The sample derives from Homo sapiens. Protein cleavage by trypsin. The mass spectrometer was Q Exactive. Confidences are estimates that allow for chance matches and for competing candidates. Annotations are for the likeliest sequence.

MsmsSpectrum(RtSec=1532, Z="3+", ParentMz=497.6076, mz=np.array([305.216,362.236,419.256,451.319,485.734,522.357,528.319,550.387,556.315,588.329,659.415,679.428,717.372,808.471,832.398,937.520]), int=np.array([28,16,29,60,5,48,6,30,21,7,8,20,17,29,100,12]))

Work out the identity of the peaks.
tag ion at 305.216; b1 at 362.236; y2 at 522.357; b3 at 588.329; y3 at 659.415; b4 at 717.372; b5 at 832.398

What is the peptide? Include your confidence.
  (tmtpro)-GPEEDHK(tmtpro)A: 0.99